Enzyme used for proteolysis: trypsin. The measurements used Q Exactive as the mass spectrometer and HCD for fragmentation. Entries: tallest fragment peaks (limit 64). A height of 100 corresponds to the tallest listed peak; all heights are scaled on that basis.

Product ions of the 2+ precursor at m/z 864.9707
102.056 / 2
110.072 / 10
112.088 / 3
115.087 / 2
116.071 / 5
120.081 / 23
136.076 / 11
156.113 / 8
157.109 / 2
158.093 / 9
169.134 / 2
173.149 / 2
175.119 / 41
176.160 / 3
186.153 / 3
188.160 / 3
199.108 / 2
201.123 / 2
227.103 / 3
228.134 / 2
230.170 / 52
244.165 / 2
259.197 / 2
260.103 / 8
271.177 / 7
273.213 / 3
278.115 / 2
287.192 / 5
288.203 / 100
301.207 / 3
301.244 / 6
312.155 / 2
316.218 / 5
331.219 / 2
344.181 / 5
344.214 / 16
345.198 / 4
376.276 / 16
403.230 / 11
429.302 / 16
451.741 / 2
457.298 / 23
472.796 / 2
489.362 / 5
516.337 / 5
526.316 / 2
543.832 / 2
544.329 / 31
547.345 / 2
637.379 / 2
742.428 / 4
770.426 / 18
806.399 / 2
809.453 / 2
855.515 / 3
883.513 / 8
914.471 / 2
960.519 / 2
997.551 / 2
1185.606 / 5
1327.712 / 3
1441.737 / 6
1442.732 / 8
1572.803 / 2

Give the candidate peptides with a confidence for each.
(tmt)-GGLSPEINTLDDIR
Estimated probability: 99%

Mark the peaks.
| m/z | ion |
|---|---|
| 102.06 | imm E |
| 112.09 | imm R-NH3 |
| 157.11 | y1-H2O |
| 158.09 | y1-NH3 |
| 175.12 | y1 |
| 199.11 | int(PE-CO) |
| 201.12 | int(LS) |
| 227.10 | int(PE) |
| 228.13 | int(IN) |
| 230.17 | whole tag |
| 259.20 | a1 |
| 271.18 | y2-NH3 |
| 287.19 | b1 |
| 288.20 | y2 |
| 316.22 | a2 |
| 344.21 | b2 |
| 403.23 | y3 |
| 429.30 | a3 |
| 457.30 | b3 |
| 516.34 | a4 |
| 526.32 | b4-H2O |
| 544.33 | b4 |
| 742.43 | a6 |
| 770.43 | b6 |
| 855.52 | a7 |
| 883.51 | b7 |
| 997.55 | b8 |
| 1185.61 | y10 |
| 1441.74 | b12 |
| 1442.73 | b12+i |